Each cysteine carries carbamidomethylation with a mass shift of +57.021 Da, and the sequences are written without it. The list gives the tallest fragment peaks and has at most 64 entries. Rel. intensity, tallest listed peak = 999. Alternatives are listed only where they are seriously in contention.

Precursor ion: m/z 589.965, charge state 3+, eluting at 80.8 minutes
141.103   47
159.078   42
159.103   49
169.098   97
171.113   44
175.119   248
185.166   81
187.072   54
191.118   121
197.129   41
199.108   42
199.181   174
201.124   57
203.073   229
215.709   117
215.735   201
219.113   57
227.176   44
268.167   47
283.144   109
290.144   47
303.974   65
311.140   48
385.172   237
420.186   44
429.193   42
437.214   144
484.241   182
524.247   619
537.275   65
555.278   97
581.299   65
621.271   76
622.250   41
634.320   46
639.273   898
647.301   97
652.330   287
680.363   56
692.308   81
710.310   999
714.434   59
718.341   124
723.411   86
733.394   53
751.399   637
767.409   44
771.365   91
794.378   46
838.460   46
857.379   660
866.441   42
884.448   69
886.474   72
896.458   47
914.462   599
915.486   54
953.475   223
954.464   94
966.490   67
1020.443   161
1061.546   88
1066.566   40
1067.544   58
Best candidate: GIWHAFTALDLDHSGK [more likely than not]
Measured neutral mass: 1766.873 Da
Marked peaks: 771.365 [y7], 171.113 [b2 +GI], 283.144 [b5++ +WHA], 884.448 [b8 +FTA], 866.441 [b8-H2O]
Another precursor seems to contribute: APVPTGEVYFADSFDR (3+), giving 169.098 [b2], 175.119 [y1], 268.167 [b3], 290.144 [y2], 437.214 [y3], 524.247 [y4], 639.273 [y5], 652.330 [b7], 710.310 [y6], 751.399 [b8], 857.379 [y7], 914.462 [b9], 1020.443 [y8]

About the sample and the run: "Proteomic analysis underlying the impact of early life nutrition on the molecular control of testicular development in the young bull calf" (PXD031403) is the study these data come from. Species: Bos taurus. The sample: material: testes parenchyma. The peptides come from proteins digested with trypsin. For these measurements the instrument was Q Exactive and fragmentation was done by HCD.